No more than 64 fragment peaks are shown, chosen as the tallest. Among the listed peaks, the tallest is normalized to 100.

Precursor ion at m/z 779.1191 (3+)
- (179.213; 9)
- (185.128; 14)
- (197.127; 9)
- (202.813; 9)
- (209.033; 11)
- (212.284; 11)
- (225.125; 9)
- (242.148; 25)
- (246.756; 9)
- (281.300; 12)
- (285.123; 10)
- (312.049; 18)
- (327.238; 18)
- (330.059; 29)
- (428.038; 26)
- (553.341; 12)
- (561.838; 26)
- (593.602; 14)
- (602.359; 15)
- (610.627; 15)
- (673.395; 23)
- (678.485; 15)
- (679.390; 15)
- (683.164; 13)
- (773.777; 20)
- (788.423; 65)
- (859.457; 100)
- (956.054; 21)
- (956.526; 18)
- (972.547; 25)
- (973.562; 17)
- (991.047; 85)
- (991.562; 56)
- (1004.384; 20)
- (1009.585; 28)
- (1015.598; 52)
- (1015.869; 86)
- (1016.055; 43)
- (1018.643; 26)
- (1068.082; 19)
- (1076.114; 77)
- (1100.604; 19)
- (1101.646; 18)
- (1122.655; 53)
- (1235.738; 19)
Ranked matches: {"AIGIAANRLELLQIADAVAREK": 0.99}
PTMs: none | Monoisotopic mass: 2334.3383 Da | Bond coverage: 11 of 21 | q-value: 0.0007 | Taxon: Caulobacter vibrioides | Order not fixed by the main ion series: A1-I2, A5-E10, V18-K22
What each peak is:
b2 185.128
b3 242.148
b11²⁺ 561.838
y5 602.359
y6 673.395
y7 788.423
y8 859.457
y9 972.547
y18²⁺ 991.047
b10-H2O 991.562
b10 1009.585
y20²⁺ 1076.114
y10 1100.604
b11 1122.655
b12 1235.738

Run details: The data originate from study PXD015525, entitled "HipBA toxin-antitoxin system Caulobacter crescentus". The sample was taken from Caulobacter vibrioides NA1000. The sample: strain: NA1000; material: cells; genotype: wild type; time: exponential phase; medium: PYE; extract: SCX fraction, IMAC phosphopeptide enrichment. The digest was prepared with trypsin. Setup: Q Exactive, HCD.